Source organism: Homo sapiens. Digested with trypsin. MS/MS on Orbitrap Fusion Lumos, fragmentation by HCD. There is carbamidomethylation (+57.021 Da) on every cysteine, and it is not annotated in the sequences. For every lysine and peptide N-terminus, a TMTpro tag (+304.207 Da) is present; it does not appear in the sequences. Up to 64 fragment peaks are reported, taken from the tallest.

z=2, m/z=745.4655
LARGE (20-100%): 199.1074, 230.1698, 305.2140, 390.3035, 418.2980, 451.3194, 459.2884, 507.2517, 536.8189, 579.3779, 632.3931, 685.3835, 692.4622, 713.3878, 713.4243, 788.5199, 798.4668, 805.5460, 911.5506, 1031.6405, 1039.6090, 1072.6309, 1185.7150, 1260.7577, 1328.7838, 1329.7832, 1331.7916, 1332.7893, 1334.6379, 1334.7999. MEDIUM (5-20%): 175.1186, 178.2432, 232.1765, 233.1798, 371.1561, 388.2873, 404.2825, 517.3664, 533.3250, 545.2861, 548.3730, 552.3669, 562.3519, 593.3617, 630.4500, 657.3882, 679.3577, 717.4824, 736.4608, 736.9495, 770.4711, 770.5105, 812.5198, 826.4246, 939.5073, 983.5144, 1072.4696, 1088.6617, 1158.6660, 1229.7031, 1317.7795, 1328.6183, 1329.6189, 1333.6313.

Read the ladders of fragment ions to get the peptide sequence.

The precursor at m/z 745.4655 with charge 2+ has a neutral mass of 1488.916 Da.

The y series is read from the C-terminus and starts from water plus a proton (19.018):
y1 451.3194: +432.3016 = K(+304.21)
y2 579.3779: +128.0585 = Q
y3 692.4622: +113.0843 = L/I
y4 805.5460: +113.0838 = L/I
y6 1031.6405: +226.0945 = tentatively E + P, order unknown
y7 1088.6617: +57.0212 = G
Beyond the last y ion, up to the whole peptide (MH+): 401.26 = P with the terminal +304.21

b fragments, read from the N-terminus, starting with one proton (1.007):
b2 459.2884: +458.2811 = tentatively G + P, after taking off the terminal +304.21, order unknown
b4 685.3835: +226.0951 = tentatively E + P, order unknown
b5 798.4668: +113.0833 = L/I
b6 911.5506: +113.0838 = L/I
b7 1039.6090: +128.0584 = Q
Delta (MH+ - H2O - last b): 432.30 = K(+304.21)

Result: PG<226.0951>LLQK, incomplete where a mass is shown. Mass does not tell L from I, so L stands for either.

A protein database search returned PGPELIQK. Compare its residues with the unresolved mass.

PE weighs 226.095, for the gap of 226.0951.
The whole peptide comes to 1488.916 Da, against 1488.916 measured.

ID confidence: 99%
What each peak is:
y1	451.32
y2	579.38
y3	692.46
y4	805.55
y6	1031.64
y7	1088.66
b2	459.29
b4	685.38
b5	798.47
b6	911.55
b7	1039.61
y2-17	562.35
y4-17	788.52
a4	657.39
a5	770.47
precursor-18^2	736.46
precursor-17^2	736.95
tag ion	305.21